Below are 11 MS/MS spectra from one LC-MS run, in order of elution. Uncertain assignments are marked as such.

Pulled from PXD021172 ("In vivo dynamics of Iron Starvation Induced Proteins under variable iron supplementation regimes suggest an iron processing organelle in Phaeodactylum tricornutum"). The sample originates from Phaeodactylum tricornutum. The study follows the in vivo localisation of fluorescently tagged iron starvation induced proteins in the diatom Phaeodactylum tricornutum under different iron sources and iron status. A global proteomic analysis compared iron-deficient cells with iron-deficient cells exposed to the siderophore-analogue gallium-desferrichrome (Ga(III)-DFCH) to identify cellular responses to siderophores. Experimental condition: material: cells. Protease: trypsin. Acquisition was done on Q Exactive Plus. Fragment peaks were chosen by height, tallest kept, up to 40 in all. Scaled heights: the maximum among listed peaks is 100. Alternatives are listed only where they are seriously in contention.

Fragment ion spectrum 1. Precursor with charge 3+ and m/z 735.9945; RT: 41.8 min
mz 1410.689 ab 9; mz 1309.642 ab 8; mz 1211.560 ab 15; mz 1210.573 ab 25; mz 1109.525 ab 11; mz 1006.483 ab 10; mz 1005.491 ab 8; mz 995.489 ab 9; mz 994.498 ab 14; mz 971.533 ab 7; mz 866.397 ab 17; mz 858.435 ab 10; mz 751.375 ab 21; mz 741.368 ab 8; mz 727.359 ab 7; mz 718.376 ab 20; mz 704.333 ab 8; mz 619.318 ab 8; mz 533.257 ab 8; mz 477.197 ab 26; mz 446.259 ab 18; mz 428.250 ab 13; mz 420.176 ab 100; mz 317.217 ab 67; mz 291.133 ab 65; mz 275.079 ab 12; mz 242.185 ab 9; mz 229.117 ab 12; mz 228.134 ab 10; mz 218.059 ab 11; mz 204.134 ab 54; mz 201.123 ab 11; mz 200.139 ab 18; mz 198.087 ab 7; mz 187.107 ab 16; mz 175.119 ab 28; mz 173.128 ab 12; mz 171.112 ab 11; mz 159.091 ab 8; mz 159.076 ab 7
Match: C[+57.0215]GGTDSFATVTDKDGSE[+57.0215]VFR
Estimated confidence: 0.65
Close rivals: other 0.35
Neutral mass: 2204.962 Da
Matched peaks: 175.119 (y1), 751.375 (y6), 866.397 (y7), 994.498 (y8), 1109.525 (y9), 1210.573 (y10), 1309.642 (y11), 1410.689 (y12), 741.368 (y13^2), 218.059 (b2), 275.079 (b3)

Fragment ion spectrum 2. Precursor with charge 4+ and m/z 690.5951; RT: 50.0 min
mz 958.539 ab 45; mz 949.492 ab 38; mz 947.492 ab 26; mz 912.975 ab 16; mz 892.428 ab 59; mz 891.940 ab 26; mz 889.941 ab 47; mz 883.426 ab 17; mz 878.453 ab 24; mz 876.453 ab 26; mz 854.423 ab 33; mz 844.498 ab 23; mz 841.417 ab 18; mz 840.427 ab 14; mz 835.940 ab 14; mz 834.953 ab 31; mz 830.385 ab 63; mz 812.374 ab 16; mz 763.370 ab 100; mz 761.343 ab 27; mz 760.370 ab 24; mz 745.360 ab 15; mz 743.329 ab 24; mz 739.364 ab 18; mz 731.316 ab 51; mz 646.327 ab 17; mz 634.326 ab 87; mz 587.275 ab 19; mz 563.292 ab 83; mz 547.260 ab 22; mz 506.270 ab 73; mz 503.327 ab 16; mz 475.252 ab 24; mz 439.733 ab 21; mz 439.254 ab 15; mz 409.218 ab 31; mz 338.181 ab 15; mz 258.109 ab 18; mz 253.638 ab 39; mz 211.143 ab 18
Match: DAAWTANVNM[+15.9949]PIDGTNINGANVSIKR with an M+1 precursor
Estimated confidence: 0.50
Close rivals: DAAW[+15.9949]TANVNMPIDGTNINGANVSIKR with an M+1 precursor 0.10; other 0.40
Neutral mass: 2758.351 Da (M+1 peak)
Matched peaks, assuming the first: 503.327 (y4), 844.498 (y8), 958.539 (y9), 834.953 (y16^2), 258.109 (b3)

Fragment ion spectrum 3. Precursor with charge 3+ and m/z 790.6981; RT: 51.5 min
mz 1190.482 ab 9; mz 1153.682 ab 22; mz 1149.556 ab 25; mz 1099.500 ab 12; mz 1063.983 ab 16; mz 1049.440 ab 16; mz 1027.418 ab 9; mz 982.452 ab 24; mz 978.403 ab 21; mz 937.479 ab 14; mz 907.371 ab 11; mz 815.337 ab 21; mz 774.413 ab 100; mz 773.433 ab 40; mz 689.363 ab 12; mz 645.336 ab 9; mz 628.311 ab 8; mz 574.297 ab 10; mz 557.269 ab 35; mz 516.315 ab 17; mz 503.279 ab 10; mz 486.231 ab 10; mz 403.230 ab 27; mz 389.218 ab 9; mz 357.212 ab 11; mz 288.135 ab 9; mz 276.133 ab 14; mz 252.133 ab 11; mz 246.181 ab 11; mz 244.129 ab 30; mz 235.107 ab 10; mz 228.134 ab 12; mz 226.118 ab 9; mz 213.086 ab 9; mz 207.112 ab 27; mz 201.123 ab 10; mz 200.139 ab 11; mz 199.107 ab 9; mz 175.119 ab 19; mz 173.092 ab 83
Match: TAAYGH[+15.9949]FGREDPDFTWEQVK
Estimated confidence: 0.35
Close rivals: other 0.65
Neutral mass: 2369.072 Da
Matched peaks: 246.181 (y2), 503.279 (y4), 689.363 (y5), 937.479 (y7), 1149.556 (y9), 982.452 (y16^2), 1063.983 (y17^2), 1099.500 (y18^2), 173.092 (b2), 244.129 (b3), 357.212 (y3-NH3), 226.118 (b3-H2O)

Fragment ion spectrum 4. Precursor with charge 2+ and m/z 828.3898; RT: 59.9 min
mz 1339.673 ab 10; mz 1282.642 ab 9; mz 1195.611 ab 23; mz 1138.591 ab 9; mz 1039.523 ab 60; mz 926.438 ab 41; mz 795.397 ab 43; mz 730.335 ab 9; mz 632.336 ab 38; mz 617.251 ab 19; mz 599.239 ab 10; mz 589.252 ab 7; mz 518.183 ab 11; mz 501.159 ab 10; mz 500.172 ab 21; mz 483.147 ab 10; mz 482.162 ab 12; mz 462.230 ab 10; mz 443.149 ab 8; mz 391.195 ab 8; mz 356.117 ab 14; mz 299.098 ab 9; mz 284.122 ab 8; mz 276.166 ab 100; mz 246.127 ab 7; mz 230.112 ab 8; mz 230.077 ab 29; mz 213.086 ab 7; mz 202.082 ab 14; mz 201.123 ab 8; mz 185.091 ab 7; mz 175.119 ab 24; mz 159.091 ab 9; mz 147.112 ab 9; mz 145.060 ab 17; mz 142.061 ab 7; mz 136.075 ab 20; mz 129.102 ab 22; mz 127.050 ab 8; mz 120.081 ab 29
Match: D[+57.0215]GSGSGVLMYGLADTR
Estimated confidence: 0.35
Close rivals: [+57.0215]-DGSGSGVLMYGLADTR 0.35; other 0.30
Neutral mass: 1654.765 Da
Matched peaks, assuming the first: 175.119 (y1), 276.166 (y2), 391.195 (y3), 462.230 (y4), 632.336 (y6), 795.397 (y7), 926.438 (y8), 1039.523 (y9), 1138.591 (y10), 1195.611 (y11), 1282.642 (y12), 1339.673 (y13), 230.077 (b2), 518.183 (b6), 617.251 (b7), 730.335 (b8), 299.098 (b3-H2O), 356.117 (b4-H2O), 443.149 (b5-H2O), 500.172 (b6-H2O), 599.239 (b7-H2O), 145.060 (a1), 202.082 (a2), 589.252 (a7), 136.075 (imm(Y))

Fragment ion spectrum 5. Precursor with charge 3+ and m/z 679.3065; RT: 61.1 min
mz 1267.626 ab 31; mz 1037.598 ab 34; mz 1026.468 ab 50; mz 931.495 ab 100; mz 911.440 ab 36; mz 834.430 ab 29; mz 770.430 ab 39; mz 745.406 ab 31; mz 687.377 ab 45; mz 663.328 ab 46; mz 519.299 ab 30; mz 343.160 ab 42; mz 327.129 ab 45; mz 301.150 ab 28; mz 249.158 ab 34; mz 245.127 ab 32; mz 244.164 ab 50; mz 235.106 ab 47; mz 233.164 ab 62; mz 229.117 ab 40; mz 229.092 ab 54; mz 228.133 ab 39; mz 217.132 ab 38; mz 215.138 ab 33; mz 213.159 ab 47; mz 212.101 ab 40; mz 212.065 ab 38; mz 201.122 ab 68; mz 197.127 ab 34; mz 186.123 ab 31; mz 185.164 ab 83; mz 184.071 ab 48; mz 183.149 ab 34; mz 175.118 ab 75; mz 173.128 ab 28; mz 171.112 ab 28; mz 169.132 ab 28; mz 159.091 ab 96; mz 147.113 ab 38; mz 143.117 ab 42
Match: NNYLDFGWDTFSED[+57.0215]KK
Estimated confidence: 0.15
Close rivals: NNYLDFGWDTFSE[+57.0215]DKK 0.15; other 0.70
Neutral mass: 2034.898 Da
Matched peaks, assuming the first: 147.113 (y1), 663.328 (y5), 911.440 (y7), 1026.468 (y8), 229.092 (b2), 212.065 (b2-NH3), 159.091 (imm(W))

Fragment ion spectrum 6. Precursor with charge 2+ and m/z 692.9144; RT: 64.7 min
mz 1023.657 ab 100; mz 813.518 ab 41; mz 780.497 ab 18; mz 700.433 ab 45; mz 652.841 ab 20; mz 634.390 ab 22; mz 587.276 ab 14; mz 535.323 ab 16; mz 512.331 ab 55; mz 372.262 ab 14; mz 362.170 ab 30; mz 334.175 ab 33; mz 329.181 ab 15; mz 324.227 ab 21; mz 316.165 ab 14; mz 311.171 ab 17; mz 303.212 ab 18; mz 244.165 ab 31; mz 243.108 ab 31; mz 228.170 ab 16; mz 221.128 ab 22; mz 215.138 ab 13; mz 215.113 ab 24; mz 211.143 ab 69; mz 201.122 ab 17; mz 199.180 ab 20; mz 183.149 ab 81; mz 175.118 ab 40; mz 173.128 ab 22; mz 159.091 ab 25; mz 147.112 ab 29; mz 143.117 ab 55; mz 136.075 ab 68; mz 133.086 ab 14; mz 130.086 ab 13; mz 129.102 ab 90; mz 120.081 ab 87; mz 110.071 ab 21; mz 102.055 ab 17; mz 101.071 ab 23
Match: [+27.9949]-YGIPLLGATVKPK
Estimated confidence: 0.80
Close rivals: other 0.20
Neutral mass: 1383.814 Da
Matched peaks: 147.112 (y1), 244.165 (y2), 372.262 (y3), 700.433 (y7), 813.518 (y8), 1023.657 (y10), 512.331 (y10^2), 362.170 (b3), 129.102 (y1-H2O), 130.086 (y1-NH3), 334.175 (a3), 324.227 (int IPL), 329.181 (int GATV), 136.075 (imm(Y))

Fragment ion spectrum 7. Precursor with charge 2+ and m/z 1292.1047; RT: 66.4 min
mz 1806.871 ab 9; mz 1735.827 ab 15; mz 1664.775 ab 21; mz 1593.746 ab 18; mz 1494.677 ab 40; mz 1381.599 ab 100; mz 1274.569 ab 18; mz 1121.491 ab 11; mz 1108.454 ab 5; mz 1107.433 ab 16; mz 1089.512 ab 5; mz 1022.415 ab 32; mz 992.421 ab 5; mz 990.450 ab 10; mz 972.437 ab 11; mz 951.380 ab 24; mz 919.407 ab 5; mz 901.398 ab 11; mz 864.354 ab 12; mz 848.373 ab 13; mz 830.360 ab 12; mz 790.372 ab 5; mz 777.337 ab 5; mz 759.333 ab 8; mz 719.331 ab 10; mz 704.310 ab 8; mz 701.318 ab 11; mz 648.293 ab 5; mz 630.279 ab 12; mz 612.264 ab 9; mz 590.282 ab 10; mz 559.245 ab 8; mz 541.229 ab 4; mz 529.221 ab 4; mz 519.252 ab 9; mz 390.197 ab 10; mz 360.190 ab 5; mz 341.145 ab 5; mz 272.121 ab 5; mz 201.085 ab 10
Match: AEAEGATFAAAVLPYVASC[+57.0215]NAED[+57.0215]AK
Estimated confidence: 0.70
Close rivals: other 0.30
Neutral mass: 2582.195 Da
Matched peaks: 390.197 (y3), 590.282 (y5), 704.310 (y6), 864.354 (y7), 951.380 (y8), 1022.415 (y9), 1121.491 (y10), 1381.599 (y12), 1494.677 (y13), 1593.746 (y14), 1664.775 (y15), 1735.827 (y16), 1806.871 (y17), 201.085 (b2), 272.121 (b3), 529.221 (b6), 630.279 (b7), 777.337 (b8), 848.373 (b9), 919.407 (b10), 990.450 (b11), 1089.512 (b12), 612.264 (b7-H2O), 759.333 (b8-H2O), 830.360 (b9-H2O), 901.398 (b10-H2O), 972.437 (b11-H2O), 360.190 (int PYV)

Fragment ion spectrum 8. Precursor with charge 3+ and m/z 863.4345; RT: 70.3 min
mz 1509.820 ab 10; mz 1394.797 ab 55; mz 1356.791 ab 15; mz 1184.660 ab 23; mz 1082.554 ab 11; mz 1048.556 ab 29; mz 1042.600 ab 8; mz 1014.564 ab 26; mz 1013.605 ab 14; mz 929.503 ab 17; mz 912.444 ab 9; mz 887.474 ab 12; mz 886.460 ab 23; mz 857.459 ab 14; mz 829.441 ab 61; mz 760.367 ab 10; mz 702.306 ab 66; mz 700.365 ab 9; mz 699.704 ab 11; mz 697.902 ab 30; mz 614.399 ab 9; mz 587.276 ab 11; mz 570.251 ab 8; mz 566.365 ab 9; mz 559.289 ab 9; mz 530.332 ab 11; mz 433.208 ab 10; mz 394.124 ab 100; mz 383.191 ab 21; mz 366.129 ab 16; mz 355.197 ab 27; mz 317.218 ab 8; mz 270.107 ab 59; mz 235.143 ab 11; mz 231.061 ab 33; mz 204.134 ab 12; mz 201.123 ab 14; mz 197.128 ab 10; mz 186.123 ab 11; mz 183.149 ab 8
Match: DDYVPGDIGFDPLGLKPSDAQALK[+57.0215]
Estimated confidence: 0.15
Close rivals: DDYVPGDIGFDPLGLKPSD[+57.0215]AQALK 0.10; DDYVPGDIGFDPLGLK[+57.0215]PSDAQALK 0.10; other 0.65
Neutral mass: 2587.282 Da
Matched peaks, assuming the first: 204.134 (y1), 317.218 (y2), 886.460 (y8), 1014.564 (y9), 1184.660 (y11), 1394.797 (y13), 697.902 (y13^2), 1509.820 (y14), 857.459 (y16^2), 1048.556 (y20^2), 231.061 (b2), 394.124 (b3), 186.123 (y1-H2O), 366.129 (a3), 197.128 (int VP), 270.107 (int PGD), 383.191 (int PGDI), 433.208 (int DIGF), 570.251 (int PSDAQA)

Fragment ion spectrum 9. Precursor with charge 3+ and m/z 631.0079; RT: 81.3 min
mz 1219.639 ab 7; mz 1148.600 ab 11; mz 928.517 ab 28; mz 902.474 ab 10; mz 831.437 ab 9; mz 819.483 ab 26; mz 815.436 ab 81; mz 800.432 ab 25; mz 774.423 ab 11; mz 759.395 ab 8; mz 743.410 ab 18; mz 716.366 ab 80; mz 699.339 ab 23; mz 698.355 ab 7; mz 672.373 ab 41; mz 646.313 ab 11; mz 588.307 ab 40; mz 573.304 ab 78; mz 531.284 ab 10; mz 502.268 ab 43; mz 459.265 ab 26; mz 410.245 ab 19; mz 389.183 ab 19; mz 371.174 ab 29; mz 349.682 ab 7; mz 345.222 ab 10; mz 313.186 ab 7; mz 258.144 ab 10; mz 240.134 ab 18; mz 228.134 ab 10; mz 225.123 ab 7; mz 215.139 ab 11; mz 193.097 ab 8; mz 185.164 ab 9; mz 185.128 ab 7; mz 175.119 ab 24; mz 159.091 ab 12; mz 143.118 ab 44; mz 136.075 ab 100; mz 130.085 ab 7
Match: [+57.0215]-ISMLAVAGYLVQENGIR
Estimated confidence: 0.75
Close rivals: other 0.25
Neutral mass: 1890.002 Da
Matched peaks: 175.119 (y1), 345.222 (y3), 459.265 (y4), 588.307 (y5), 716.366 (y6), 815.436 (y7), 928.517 (y8), 1148.600 (y10), 1219.639 (y11), 258.144 (b2), 389.183 (b3), 502.268 (b4), 573.304 (b5), 672.373 (b6), 743.410 (b7), 800.432 (b8), 698.355 (y6-H2O), 699.339 (y6-NH3), 349.682 (y6-H2O^2), 240.134 (b2-H2O), 371.174 (b3-H2O), 143.118 (a1), 185.128 (int LA), 228.134 (int VQ), 136.075 (imm(Y))

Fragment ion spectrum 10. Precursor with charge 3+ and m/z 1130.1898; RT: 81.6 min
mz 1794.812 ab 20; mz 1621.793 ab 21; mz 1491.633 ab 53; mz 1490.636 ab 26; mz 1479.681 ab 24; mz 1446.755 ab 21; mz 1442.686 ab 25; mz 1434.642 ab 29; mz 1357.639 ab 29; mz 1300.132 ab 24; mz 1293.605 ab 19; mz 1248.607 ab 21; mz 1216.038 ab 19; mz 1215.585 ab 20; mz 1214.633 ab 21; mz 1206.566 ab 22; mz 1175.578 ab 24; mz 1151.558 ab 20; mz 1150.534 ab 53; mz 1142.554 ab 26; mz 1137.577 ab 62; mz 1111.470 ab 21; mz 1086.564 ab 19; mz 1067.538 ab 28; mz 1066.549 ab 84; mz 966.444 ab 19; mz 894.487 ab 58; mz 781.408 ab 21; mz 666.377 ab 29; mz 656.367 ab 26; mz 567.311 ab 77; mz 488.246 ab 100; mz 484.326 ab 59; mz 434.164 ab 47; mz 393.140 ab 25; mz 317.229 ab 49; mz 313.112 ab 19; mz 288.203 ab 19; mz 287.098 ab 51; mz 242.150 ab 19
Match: DGNFAGLDGLEPTVAWENSQQAGDLDVSYGIK with a sodium ion in place of a proton (+21.982 Da) (unlocalised)
Estimated confidence: 0.40
Close rivals: other 0.60
Neutral mass: 3387.548 Da
Matched peaks: 567.311 (y5), 666.377 (y6), 781.408 (y7), 894.487 (y8), 1066.549 (y10), 1137.577 (y11), 966.444 (y17^2), 1150.534 (y21^2), 1300.132 (y24^2), 1357.639 (y25^2), 1442.686 (y27^2), 287.098 (b3), 434.164 (b4), 1794.812 (b17), 1248.607 (y12-NH3), 1206.566 (y22-NH3^2), 242.150 (int AGL)

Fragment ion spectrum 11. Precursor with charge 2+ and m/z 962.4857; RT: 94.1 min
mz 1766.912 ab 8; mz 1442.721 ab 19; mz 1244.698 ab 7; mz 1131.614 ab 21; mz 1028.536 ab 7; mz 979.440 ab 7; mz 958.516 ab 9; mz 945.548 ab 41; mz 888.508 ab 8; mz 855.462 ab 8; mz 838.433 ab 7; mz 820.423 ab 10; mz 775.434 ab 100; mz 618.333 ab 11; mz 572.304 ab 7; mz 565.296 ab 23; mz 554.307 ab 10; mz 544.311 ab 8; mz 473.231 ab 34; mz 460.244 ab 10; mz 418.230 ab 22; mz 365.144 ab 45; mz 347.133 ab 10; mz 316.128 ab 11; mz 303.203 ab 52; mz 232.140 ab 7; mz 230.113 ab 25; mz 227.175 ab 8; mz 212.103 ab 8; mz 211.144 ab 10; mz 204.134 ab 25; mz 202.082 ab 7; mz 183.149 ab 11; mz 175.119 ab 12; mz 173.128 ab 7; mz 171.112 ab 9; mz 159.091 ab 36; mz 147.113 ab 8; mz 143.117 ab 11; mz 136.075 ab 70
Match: NSYWELWGLPLFDVK[+57.0215]
Estimated confidence: 0.60
Close rivals: other 0.40
Neutral mass: 1922.957 Da
Matched peaks: 204.134 (y1), 303.203 (y2), 418.230 (y3), 565.296 (y4), 775.434 (y6), 888.508 (y7), 945.548 (y8), 1131.614 (y9), 1244.698 (y10), 202.082 (b2), 365.144 (b3), 979.440 (b7), 347.133 (b3-H2O), 143.117 (int GL-CO), 171.112 (int GL), 183.149 (int LP-CO), 211.144 (int LP), 316.128 (int WE), 572.304 (int PLFDV), 136.075 (imm(Y)), 159.091 (imm(W))